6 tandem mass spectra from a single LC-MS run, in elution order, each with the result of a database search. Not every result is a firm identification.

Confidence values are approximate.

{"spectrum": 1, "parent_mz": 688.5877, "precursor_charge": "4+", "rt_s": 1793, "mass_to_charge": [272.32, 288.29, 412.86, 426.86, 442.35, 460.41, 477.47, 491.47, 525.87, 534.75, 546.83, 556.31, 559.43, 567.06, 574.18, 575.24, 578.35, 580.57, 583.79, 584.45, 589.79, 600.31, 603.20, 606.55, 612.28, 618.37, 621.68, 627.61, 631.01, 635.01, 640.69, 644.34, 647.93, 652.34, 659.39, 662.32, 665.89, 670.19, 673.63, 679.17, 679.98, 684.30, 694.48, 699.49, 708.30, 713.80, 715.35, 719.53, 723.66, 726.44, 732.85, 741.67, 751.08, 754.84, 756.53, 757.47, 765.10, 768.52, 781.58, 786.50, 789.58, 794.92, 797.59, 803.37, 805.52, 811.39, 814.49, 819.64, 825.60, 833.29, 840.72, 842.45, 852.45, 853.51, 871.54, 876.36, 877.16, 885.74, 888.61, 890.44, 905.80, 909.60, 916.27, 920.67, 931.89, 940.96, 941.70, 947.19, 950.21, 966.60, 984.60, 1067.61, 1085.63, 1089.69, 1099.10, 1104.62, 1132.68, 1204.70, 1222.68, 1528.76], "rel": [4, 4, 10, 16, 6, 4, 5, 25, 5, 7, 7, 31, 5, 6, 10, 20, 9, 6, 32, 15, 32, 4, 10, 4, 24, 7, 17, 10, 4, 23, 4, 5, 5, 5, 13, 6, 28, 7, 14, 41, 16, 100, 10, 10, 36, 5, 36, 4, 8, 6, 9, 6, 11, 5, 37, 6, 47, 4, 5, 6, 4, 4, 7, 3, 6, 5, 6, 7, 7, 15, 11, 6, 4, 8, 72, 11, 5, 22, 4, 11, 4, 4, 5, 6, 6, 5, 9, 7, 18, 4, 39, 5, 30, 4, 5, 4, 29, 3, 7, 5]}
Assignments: [(272.32, "y2 +PR"), (442.35, "y4 +AV"), (699.49, "y7 +SGL"), (756.53, "y8 +G"), (871.54, "y9 +N[+0.9840]"), (984.60, "y10 +L"), (1085.63, "y11 +T"), (1222.68, "y12 +H"), (885.74, "y17++"), (950.21, "y18++ +E"), (578.35, "b4"), (715.35, "b5 +H"), (852.45, "b6 +H"), (426.86, "b6++"), (491.47, "b7++ +E"), (635.01, "b10++ +SAE"), (708.30, "b11++ +F"), (1528.76, "b12 +L"), (765.10, "b12++"), (556.31, "b13+++ +H"), (589.79, "b14+++ +T"), (627.61, "b15+++ +L"), (665.89, "b16+++ +N[+0.9840]"), (853.51, "y9-H2O"), (966.60, "y10-H2O"), (1067.61, "y11-H2O"), (1204.70, "y12-H2O"), (659.39, "y13-H2O++"), (612.28, "y6 or y12++"), (732.85, "b19+++ or y14-H2O++"), (833.29, "b13++ or y16-H2O++"), (757.47, "y8 isotope")]
Candidates:
- YREEHHESAEFLHTLN[+0.9840]GSGLAVPR picked at isotope +1, highly likely
Formula: C120H180N36O39

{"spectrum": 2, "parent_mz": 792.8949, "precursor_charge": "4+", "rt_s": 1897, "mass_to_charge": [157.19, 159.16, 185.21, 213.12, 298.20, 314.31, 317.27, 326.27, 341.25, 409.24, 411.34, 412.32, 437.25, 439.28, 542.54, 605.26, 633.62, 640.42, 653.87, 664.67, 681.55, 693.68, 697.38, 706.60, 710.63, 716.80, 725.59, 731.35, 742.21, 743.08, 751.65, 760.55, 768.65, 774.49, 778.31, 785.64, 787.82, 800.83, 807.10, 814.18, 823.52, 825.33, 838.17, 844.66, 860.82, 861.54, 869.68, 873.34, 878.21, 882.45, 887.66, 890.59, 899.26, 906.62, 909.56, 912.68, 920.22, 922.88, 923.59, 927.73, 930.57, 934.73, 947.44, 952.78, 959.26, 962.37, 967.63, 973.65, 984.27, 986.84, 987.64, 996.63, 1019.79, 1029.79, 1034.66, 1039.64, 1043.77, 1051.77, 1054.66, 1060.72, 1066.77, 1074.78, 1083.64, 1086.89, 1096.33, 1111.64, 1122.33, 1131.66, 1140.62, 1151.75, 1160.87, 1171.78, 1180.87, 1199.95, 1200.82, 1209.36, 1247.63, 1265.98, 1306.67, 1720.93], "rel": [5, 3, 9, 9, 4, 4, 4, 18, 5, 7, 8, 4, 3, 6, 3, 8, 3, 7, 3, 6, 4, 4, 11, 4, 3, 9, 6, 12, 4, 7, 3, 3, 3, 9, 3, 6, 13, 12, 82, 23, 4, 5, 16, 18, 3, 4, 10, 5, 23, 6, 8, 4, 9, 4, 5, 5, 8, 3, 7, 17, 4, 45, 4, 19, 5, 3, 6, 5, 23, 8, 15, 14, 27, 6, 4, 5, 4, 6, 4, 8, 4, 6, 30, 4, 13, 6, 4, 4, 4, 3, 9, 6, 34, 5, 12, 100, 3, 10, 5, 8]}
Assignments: [(317.27, "y3 +AAR"), (697.38, "y6 +H[+57.0215]AD"), (1111.64, "y10"), (927.73, "y17++"), (1060.72, "y19++ +EH"), (1096.33, "y20++ +A"), (731.35, "y20+++"), (1160.87, "y21++ +E"), (1209.36, "y22++ +P"), (1265.98, "y23++ +L"), (952.78, "y26+++ +PDL"), (185.21, "b2 +LA"), (314.31, "b3 +E"), (411.34, "b4 +P"), (800.83, "b15++"), (844.66, "b16++ +S"), (1029.79, "b19++ +RVD"), (899.26, "y8 or y16++")]
Candidates:
- LAEPDLLPEAEHGEVSRVDLVSDH[+57.0215]ADAAR, less likely
- LAEPDLLPEAEHGEVSRVDLVSDHAD[+57.0215]AAR, less likely
- LAEPDLLPEAEHGEVSRVDLVSD[+57.0215]HADAAR, less likely
Same sequence; the site is what is uncertain.

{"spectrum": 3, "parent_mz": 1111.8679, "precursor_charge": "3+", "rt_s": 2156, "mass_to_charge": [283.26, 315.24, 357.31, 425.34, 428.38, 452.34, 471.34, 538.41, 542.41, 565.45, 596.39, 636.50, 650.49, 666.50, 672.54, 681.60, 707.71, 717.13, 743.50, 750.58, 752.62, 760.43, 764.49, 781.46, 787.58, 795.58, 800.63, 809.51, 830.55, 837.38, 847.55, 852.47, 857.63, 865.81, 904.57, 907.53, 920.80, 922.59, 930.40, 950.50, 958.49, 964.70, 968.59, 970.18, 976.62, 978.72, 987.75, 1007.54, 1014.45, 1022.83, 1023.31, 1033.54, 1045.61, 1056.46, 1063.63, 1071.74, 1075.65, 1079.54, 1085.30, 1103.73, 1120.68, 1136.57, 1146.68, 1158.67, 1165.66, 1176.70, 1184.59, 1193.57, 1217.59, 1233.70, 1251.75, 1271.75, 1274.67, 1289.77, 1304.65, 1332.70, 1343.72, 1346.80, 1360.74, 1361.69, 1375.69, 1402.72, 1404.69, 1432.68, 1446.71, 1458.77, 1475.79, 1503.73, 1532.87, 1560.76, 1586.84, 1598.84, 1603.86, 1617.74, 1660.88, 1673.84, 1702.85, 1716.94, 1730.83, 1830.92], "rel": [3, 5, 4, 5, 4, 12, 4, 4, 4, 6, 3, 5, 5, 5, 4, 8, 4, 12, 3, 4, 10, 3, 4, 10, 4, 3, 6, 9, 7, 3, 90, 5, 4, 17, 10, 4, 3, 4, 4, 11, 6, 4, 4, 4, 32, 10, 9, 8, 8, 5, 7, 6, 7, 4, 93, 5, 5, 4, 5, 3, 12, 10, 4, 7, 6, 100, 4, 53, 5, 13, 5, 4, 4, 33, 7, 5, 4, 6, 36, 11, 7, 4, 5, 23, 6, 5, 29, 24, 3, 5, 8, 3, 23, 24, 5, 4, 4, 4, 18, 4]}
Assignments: [(452.34, "y3 +YNR"), (565.45, "y4 +I"), (283.26, "y4++"), (636.50, "y5 +A"), (750.58, "y6 +N"), (847.55, "y7 +P"), (976.62, "y8 +E"), (1063.63, "y9 +S"), (1176.70, "y10 +L"), (1289.77, "y11 +I"), (1360.74, "y12 +A"), (1475.79, "y13 +D"), (1603.86, "y14 +Q"), (1716.94, "y15 +I"), (1830.92, "y16 +N"), (650.49, "b6"), (950.50, "b8 +YH"), (1007.54, "b9 +G"), (1193.57, "b11 +GE"), (681.60, "b13++ +PA"), (1432.68, "b14 +A"), (717.13, "b14++"), (1503.73, "b15 +A"), (752.62, "b15++"), (1617.74, "b16 +N"), (809.51, "b16++"), (1730.83, "b17 +I"), (865.81, "b17++"), (987.75, "b19++ +QD"), (1079.54, "b21++ +AI"), (1045.61, "y9-H2O"), (1158.67, "y10-H2O"), (1271.75, "y11-H2O"), (1458.77, "y13-NH3"), (1586.84, "y14-NH3"), (1404.69, "a14"), (978.72, "b19-H2O++ or y18-NH3++")]
Candidates:
- ASAFTD[+57.0215]YHGGEPAAANIQDAILSEPNAIYNR, about even
- ASAFTDYH[+57.0215]GGEPAAANIQDAILSEPNAIYNR, less likely
Same sequence; the site is what is uncertain.

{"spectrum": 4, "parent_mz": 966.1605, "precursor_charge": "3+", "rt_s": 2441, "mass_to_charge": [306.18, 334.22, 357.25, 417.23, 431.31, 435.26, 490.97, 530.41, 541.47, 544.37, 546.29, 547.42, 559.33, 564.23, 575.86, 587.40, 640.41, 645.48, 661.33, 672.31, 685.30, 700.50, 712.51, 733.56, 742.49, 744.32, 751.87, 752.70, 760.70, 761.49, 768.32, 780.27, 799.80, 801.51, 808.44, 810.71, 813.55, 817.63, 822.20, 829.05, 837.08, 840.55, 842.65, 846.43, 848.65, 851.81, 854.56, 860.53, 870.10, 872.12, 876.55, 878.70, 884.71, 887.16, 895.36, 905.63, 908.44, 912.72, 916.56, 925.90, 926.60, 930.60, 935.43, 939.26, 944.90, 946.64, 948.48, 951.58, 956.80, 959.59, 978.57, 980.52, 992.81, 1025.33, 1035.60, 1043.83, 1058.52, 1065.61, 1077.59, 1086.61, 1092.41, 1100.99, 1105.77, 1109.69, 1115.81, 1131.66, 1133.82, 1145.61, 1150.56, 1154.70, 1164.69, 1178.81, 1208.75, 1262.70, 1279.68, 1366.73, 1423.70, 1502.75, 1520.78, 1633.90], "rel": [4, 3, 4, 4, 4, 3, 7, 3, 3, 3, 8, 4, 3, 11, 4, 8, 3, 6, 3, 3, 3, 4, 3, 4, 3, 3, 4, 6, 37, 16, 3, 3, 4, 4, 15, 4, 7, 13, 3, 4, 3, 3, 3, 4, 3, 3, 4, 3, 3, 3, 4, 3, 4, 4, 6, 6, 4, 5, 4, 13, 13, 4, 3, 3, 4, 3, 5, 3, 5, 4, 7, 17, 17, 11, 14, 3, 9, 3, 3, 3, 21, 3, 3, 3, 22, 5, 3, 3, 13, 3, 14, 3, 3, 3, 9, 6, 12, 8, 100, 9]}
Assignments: [(431.31, "y4"), (544.37, "y5 +L"), (645.48, "y6 +T"), (808.44, "y7 +Y"), (978.57, "y9 +GI"), (1035.60, "y10 +G"), (1164.69, "y11 +E"), (1279.68, "y12 +D"), (1366.73, "y13 +S"), (1423.70, "y14 +G"), (712.51, "y14++"), (1520.78, "y15 +P"), (760.70, "y15++"), (1633.90, "y16 +L"), (817.63, "y16++"), (334.22, "b2 +[+57.0215]-IY"), (435.26, "b3 +T"), (564.23, "b4 +E"), (661.33, "b5 +P"), (980.52, "b8 +VYG"), (1150.56, "b10 +LG"), (417.23, "b3-H2O"), (546.29, "b4-H2O"), (306.18, "a2"), (547.42, "b4-H2O isotope")]
Candidates:
- [+57.0215]-IYTEPVYGLGILPGSDEGGIYTLNAAR, more likely than not

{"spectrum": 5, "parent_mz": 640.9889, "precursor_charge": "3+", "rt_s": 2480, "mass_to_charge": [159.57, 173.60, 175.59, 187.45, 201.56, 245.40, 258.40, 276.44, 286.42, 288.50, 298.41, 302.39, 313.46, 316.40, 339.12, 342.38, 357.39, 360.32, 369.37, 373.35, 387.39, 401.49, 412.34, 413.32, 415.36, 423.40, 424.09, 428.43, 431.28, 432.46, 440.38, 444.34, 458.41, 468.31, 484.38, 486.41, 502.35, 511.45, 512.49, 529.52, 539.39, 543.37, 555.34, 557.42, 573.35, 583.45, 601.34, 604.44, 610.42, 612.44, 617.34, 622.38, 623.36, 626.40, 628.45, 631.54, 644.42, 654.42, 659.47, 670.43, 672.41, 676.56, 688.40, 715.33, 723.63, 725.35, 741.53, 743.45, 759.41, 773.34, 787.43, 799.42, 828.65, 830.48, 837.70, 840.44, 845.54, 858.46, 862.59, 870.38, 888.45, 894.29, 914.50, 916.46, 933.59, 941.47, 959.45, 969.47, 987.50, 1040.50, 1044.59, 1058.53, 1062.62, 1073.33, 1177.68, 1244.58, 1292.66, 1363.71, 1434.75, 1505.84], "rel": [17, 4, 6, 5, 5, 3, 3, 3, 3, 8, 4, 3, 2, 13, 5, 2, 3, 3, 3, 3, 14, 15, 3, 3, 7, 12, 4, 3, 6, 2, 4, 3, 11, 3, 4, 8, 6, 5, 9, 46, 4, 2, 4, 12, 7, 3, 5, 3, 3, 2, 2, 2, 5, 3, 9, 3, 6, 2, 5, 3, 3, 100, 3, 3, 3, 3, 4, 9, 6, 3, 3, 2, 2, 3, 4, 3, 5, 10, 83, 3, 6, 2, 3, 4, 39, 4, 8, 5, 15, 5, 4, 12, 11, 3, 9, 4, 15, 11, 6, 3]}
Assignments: [(401.49, "y3 +LLR"), (529.52, "y4 +Q"), (676.56, "y5 +F"), (862.59, "y6 +W"), (933.59, "y7 +A"), (1062.62, "y8 +E"), (1177.68, "y9 +D"), (1292.66, "y10 +D"), (1363.71, "y11 +A"), (1434.75, "y12 +A"), (1505.84, "y13 +A"), (316.40, "b3 +VTD"), (415.36, "b4 +V"), (486.41, "b5 +A"), (557.42, "b6 +A"), (628.45, "b7 +A"), (743.45, "b8 +D"), (858.46, "b9 +D"), (987.50, "b10 +E"), (1058.53, "b11 +A"), (1244.58, "b12 +W"), (511.45, "y4-H2O"), (512.49, "y4-NH3"), (659.47, "y5-NH3"), (845.54, "y6-NH3"), (468.31, "b5-H2O"), (539.39, "b6-H2O"), (610.42, "b7-H2O"), (840.44, "b9-H2O"), (969.47, "b10-H2O"), (1040.50, "b11-H2O"), (387.39, "a4"), (458.41, "a5 or y7-H2O++")]
Candidates:
- VTDVAAADDEAWFQLLR picked at isotope +1, almost certain
Formula: C86H130N22O28 | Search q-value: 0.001

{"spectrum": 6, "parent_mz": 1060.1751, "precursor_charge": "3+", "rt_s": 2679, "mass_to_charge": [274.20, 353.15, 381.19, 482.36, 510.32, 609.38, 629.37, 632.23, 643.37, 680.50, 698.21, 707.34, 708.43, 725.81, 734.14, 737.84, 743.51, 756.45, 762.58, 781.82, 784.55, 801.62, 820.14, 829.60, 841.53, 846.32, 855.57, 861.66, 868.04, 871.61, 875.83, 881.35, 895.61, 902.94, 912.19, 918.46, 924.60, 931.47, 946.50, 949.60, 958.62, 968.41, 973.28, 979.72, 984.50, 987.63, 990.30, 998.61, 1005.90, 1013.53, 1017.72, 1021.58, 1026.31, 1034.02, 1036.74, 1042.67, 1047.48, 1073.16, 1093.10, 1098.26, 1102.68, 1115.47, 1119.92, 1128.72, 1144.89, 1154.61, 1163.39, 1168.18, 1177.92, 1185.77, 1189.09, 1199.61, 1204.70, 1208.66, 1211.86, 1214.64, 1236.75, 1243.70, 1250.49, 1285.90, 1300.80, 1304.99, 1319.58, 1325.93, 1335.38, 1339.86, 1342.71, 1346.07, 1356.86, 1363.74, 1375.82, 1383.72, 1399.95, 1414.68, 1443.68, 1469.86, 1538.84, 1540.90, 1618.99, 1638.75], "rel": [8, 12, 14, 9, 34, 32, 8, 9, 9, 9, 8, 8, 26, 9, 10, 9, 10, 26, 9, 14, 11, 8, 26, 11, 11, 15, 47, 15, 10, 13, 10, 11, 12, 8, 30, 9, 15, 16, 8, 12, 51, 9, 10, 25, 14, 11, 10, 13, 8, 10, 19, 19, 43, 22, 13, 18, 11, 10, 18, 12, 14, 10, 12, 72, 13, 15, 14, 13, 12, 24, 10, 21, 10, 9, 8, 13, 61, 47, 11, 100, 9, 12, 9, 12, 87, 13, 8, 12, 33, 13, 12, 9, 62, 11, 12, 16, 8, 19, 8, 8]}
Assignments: [(274.20, "y2 +VR"), (756.45, "y7"), (871.61, "y8 +D"), (958.62, "y9 +S"), (1128.72, "y11 +AV"), (1243.70, "y12 +D"), (1356.86, "y13 +L"), (1469.86, "y14 +L"), (1540.90, "y15 +A"), (1185.77, "y22++"), (1285.90, "y24++ +VT"), (1335.38, "y25++ +V"), (1399.95, "y26++ +E"), (381.19, "b4"), (510.32, "b5 +E"), (609.38, "b6 +V"), (708.43, "b7 +V"), (924.60, "b9 +TD"), (734.14, "b13++"), (1638.75, "b15 +GD"), (855.57, "b16++ +A"), (912.19, "b17++ +L"), (968.41, "b18++ +L"), (1026.31, "b19++ +D"), (1154.61, "b22++ +AVS"), (1304.99, "b25++ +DAN"), (902.94, "b17-H2O++")]
Candidates:
- DAGHEVVTDYEVEGDALLDAVSDANALIVR with a sodium ion in place of a proton (+21.982 Da); the site is not settled, highly likely

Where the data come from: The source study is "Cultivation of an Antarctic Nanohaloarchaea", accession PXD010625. Experimental condition: run type: fraction series; organism: Candidatus Nanohaloarchaeum antarcticus with Halorubrum lacusprofundi (enrichment co-culture); material: cells (whole cell protein extract); extract: SDS-PAGE gel slice, in-gel trypsin digest; fraction: gel slice 52-95 kDa. Cleavage enzyme: trypsin. Data were collected on Orbitrap Fusion Lumos. MS2 resolution: low (0.5 m/z tolerance).